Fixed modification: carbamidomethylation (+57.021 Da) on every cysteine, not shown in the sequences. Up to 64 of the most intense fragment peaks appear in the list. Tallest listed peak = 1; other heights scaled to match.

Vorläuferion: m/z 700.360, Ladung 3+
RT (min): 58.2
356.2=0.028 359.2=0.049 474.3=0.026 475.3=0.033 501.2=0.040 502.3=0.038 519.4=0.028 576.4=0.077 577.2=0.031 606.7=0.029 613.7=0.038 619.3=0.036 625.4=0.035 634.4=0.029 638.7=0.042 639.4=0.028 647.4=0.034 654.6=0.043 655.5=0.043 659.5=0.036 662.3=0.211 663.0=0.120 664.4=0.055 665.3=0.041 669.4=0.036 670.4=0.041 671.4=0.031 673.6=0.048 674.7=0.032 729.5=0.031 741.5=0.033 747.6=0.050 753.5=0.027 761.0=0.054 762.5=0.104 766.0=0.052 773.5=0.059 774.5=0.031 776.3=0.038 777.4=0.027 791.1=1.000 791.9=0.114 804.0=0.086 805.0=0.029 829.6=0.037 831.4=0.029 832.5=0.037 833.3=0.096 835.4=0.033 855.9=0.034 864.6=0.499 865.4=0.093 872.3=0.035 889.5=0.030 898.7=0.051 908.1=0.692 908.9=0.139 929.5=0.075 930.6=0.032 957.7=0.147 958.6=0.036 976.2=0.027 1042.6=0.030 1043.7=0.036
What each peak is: 359.2 (y3), 519.4 (b5), 576.4 (b6), 577.2 (b6+i), 619.3 (y5), 662.3 (y12(2+)), 762.5 (y14(2+)), 776.3 (b8), 791.1 (y15(2+)), 864.6 (y16(2+)), 908.1 (y17(2+)), 957.7 (y18(2+))
Best candidate: ANVSFGEAPSALAQHFLPSR
Est. probability: 90%
Theoretical neutral mass: 2098.0596 Da
Matched intensity: 55%
Source protein: RRM domain-containing protein (TCDM_00644, V5BRQ1)
Protein positions: 167-186
Species: Trypanosoma cruzi

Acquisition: The biological source of the sample is Trypanosoma cruzi Dm28c. Affinity-purified proteins were run into 4–12% NuPAGE gel, silver-stained, excised and digested in-gel with trypsin; peptides were analysed by nano LC-MS/MS on C18 with an Orbitrap (data-dependent CID). Experimental condition: strain: Dm28c; treatment: pull-down bait TcSub2. The peptides result from digestion with trypsin. MS/MS acquired on LTQ Orbitrap XL ETD. MS2 resolution: low (0.5 m/z tolerance).